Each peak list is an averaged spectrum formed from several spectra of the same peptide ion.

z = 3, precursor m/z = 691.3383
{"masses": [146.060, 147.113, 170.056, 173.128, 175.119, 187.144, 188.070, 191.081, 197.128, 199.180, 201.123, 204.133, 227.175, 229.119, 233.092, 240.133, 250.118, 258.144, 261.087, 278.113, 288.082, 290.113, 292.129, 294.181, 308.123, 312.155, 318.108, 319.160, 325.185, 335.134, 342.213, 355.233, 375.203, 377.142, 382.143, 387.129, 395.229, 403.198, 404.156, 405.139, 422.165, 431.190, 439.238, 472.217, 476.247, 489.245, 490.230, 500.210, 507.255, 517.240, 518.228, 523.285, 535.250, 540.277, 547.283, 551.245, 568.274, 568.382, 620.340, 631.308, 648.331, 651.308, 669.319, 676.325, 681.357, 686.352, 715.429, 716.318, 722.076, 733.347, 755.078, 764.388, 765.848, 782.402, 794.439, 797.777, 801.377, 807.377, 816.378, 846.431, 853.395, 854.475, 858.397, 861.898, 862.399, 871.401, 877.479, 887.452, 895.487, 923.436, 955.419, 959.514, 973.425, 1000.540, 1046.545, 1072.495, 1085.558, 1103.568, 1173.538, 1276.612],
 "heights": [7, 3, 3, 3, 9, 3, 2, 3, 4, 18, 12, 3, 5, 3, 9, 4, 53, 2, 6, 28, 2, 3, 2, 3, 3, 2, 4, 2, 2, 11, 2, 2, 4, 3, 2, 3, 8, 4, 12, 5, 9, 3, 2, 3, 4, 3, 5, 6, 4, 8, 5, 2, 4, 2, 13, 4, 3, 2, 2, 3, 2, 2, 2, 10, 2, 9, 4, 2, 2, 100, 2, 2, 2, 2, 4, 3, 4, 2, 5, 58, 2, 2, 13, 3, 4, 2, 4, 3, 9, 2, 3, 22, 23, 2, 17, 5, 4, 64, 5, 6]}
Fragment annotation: 973.425 [y8]; 199.180 [a2]; 858.397 [y7]; 686.352 [y5]; 395.229 [y3]; 1173.538 [y10]; 1072.495 [y9]; 227.175 [b2]; 801.377 [y6]; 294.181 [y2]; 147.113 [y1]; 955.419 [y8-18]; 523.285 [y4]; 355.233 [b3]; 669.319 [y5-17]
Proposed sequence: LIQLM[Carbamidomethyl]NETVDGDYQTFK (80%) / LIQLMNE[Carbamidomethyl]TVDGDYQTFK (10%)
Protein's organism: Escherichia coli

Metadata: The analysed material came from Escherichia coli. How were the ions fragmented? By HCD.